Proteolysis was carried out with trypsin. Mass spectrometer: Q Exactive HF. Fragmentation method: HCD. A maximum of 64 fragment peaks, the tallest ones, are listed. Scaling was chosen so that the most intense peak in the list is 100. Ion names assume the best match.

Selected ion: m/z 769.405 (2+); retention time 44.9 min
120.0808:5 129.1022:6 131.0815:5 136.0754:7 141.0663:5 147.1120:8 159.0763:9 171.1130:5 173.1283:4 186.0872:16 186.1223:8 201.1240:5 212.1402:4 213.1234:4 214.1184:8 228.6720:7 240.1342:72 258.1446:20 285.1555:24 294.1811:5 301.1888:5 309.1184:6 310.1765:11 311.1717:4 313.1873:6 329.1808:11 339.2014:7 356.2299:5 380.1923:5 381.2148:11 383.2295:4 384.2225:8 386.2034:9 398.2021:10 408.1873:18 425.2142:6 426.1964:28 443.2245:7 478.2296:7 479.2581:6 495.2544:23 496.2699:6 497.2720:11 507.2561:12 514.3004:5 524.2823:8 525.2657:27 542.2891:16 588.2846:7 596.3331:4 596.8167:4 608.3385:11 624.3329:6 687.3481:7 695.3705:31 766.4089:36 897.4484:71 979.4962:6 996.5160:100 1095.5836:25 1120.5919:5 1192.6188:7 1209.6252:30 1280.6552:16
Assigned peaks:
| m/z | ion |
|---|---|
| 996.5160 | y9 |
| 240.1342 | b3-H2O |
| 897.4484 | y8 |
| 766.4089 | y7 |
| 695.3705 | y6 |
| 1209.6252 | y11 |
| 426.1964 | b5-NH3 |
| 525.2657 | b6-NH3 |
| 1095.5836 | y10 |
| 285.1555 | int. VAN |
| 495.2544 | y4 |
| 258.1446 | b3 |
| 1280.6552 | y12 |
| 542.2891 | b6 |
| 186.0872 | int. AN |
| 310.1765 | y2 |
| 608.3385 | y5 |
| 329.1808 | b4 |
| 381.2148 | y3 |
| 159.0763 | b2 |
| 386.2034 | int. TVAN |
| 524.2823 | b6-H2O |
| 147.1120 | y1 |
| 186.1223 | int. NV-CO |
| 214.1184 | int. NV |
| 384.2225 | int. VANV |
| 136.0754 | imm Y |
| 443.2245 | b5 |
| 478.2296 | y4-NH3 |
| 129.1022 | y1-H2O |
| 313.1873 | int. NVV |
| 624.3329 | b7-NH3 |
| 425.2142 | b5-H2O |
| 979.4962 | y9-NH3 |
| 171.1130 | int. VA |
| 131.0815 | a2 |
| 201.1240 | int. TV |
| 514.3004 | a6 |
| 301.1888 | a4 |
| 141.0663 | b2-H2O |
| 311.1717 | b4-H2O |
| 173.1283 | int. TV-CO |
Leading candidate: GTVANVVMASLNAYK
Certainty: almost certain, 99%
Modified residues: none | Share of listed intensity explained: 83% | Observed mass: 1536.795 Da